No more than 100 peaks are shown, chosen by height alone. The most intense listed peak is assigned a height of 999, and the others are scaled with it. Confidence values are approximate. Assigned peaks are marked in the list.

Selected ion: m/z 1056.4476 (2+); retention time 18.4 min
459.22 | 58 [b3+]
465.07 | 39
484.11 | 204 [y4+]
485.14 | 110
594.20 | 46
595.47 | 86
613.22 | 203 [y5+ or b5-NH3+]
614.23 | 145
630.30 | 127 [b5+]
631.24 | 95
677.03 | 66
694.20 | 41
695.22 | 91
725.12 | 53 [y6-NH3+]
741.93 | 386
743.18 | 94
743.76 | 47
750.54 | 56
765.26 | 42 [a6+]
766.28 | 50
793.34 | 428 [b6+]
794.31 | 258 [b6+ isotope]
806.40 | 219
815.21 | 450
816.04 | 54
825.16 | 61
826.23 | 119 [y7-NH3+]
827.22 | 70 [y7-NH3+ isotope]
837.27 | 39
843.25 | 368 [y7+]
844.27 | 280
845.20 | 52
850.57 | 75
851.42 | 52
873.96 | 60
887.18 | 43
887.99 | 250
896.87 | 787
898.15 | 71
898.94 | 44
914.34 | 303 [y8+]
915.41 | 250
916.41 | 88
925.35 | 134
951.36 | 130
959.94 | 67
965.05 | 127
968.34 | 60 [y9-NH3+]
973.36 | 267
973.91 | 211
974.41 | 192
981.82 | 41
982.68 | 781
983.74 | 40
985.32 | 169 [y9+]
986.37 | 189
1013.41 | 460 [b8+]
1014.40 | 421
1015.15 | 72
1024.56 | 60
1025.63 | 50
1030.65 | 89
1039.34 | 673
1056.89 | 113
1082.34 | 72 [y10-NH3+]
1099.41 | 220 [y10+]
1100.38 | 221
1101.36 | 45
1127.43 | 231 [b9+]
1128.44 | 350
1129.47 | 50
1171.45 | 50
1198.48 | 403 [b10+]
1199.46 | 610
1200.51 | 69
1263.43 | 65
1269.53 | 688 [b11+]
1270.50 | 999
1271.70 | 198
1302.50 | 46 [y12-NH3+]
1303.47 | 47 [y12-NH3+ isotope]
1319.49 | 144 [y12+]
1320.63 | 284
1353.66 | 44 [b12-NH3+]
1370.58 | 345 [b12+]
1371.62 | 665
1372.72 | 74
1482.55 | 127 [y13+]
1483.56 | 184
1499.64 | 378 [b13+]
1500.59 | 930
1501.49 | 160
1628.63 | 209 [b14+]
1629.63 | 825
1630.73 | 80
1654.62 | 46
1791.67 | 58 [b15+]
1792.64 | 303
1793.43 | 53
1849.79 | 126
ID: [TMT6plex]-GGDGNYGYNAATEEYGNM (prob. 99%)
Formula: C86[13C]4H127N22[15N]O34S
Error: +3.1 ppm
Cleavages seen: 11 of 17
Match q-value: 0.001
Source protein: Chaperonin GroEL (groEL, P0A6F7)
Residues: 471-488
Protein's organism: Escherichia coli
Measured neutral mass: 2110.881 Da
Specificity: one end was not made by the enzyme
Order not fixed by the main ion series: G1-D3, G4-N5, G7-Y8, G16-M18

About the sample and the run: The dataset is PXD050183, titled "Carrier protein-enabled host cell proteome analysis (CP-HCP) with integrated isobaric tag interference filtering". The biological source of the sample is Escherichia coli. The sample: strain: DH5-alpha; material: cell lysate digest; medium: LB broth. Proteins were proteolysed with trypsin. Recorded with CID fragmentation (instrument: Orbitrap Fusion). Low-resolution MS/MS; allow 0.5 m/z on fragment masses.